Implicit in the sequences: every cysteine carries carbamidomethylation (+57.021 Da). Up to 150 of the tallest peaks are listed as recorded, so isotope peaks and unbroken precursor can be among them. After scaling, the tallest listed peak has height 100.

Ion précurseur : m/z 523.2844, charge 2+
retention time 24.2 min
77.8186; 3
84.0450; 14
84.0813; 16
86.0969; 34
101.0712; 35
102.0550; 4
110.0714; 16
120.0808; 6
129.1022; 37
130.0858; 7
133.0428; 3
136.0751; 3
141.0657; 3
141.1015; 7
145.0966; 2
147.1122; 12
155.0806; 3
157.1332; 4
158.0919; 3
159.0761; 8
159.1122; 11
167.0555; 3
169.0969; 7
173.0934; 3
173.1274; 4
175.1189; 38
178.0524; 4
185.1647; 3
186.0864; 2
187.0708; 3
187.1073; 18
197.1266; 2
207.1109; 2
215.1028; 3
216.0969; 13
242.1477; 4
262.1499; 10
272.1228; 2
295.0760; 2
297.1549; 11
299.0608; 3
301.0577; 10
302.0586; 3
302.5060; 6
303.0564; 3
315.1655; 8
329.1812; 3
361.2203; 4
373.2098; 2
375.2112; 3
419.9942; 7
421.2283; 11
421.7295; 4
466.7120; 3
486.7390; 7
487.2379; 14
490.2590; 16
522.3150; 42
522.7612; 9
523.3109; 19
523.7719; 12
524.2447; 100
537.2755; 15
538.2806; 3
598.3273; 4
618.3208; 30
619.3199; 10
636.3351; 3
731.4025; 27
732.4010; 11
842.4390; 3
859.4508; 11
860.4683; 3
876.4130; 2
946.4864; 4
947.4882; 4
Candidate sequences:
1. VSQLQEVSR (0.99)
Molecular formula: C43H76N14O16
Monoisotopic mass: 1044.5564 Da
Mass error: -2.0 ppm
Fragment assignments: 84.0450 E-18 immonium; 86.0969 L/I immonium; 101.0712 Q immonium; 102.0550 E immonium; 158.0919 y1-17; 159.1122 a2; 169.0969 b2-18; 175.1189 y1; 187.1073 b2; 216.0969 SQ internal; 242.1477 QL internal; 262.1499 y2; 297.1549 b3-18; 315.1655 b3; 329.1812 SQL internal; 361.2203 y3; 421.2283 y7-18(2+); 421.7295 y7-18(2+)+i; 490.2590 y4; 618.3208 y5; 619.3199 y5+i; 731.4025 y6; 732.4010 y6+i; 842.4390 y7-17; 859.4508 y7; 946.4864 y8; 947.4882 y8+i

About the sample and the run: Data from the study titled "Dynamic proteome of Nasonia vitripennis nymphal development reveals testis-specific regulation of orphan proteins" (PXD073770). Origin (species): Nasonia vitripennis. Protein digestion was performed with trypsin. Recorded on Q Exactive HF.